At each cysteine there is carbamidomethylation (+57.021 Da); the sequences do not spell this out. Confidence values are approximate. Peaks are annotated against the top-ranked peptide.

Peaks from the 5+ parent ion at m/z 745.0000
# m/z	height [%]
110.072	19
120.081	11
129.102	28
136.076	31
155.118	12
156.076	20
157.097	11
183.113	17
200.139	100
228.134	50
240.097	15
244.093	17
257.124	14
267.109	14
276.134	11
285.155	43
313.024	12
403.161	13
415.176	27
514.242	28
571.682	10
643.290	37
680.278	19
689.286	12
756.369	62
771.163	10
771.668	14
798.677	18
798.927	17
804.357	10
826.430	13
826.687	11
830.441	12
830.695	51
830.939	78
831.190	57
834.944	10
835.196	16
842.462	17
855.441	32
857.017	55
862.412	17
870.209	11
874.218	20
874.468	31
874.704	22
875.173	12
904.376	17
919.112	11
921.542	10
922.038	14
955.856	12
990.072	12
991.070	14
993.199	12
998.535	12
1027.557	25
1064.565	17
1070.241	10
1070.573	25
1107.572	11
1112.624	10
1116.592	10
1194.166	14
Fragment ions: 110.072 -> imm. H, 120.081 -> imm. F, 129.102 -> y1-H2O+, 136.076 -> imm. Y, 200.139 -> a2+, 228.134 -> b2+, 285.155 -> b3+, 571.682 -> y14+++, 855.441 -> b8+, 857.017 -> y14++, 862.412 -> b15-H2O++, 921.542 -> y15++, 922.038 -> y15++ isotope, 955.856 -> y23+++, 990.072 -> y16++, 998.535 -> y24+++, 1027.557 -> y25+++, 1070.241 -> y26+++, 1070.573 -> y26+++ isotope
Ranked matches: {"NLGVQQSQGWVHYMIHEPEPHILLFRRPLPK selected as M+1": 0.80}
Measured neutral mass: 3719.964 Da (M+1 peak)

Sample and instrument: Organism: Homo sapiens. For digestion, trypsin was used. Tandem mass spectra were obtained by HCD.